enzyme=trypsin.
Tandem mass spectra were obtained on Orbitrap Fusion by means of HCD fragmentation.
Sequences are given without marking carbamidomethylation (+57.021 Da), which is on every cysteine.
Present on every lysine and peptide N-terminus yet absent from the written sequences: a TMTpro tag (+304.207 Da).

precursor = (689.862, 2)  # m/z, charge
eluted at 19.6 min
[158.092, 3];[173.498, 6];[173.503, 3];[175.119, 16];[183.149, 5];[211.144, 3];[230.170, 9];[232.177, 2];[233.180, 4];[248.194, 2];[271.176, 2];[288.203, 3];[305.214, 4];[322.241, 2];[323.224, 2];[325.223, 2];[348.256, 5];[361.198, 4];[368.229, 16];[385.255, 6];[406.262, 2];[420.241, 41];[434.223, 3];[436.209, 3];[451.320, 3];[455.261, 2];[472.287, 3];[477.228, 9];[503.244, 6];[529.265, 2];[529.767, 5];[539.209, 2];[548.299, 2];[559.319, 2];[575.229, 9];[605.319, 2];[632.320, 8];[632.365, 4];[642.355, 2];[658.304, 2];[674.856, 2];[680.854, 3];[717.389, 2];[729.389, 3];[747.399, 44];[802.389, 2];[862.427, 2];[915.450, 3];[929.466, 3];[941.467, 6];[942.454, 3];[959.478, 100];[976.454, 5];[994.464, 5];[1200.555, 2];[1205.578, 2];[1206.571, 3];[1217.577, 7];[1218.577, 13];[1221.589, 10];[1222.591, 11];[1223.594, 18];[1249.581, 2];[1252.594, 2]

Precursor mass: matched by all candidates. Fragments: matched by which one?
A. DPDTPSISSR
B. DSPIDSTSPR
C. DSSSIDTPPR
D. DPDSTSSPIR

D, that is, DPDSTSSPIR. b and y ions matched: 6 for A, 3 for B, 3 for C and 11 for D.

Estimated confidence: 0.99
Ions assigned:
158.092,y1-NH3+
175.119,y1+
183.149,PI-CO internal
211.144,PI internal
271.176,y2-NH3+
288.203,y2+
305.214,whole tag
368.229,y3-NH3+
385.255,y3+
420.241,b1+
455.261,y4-NH3+
472.287,y4+
559.319,y5+
575.229,PDSTSS internal
632.320,b3+
642.355,y6-H2O+
680.854,prec-H2O++
729.389,y7-H2O+
747.399,y7+
802.389,b5-H2O+
862.427,y8+
941.467,y9-H2O+
942.454,y9-NH3+
959.478,y9+
976.454,b7-H2O+
994.464,b7+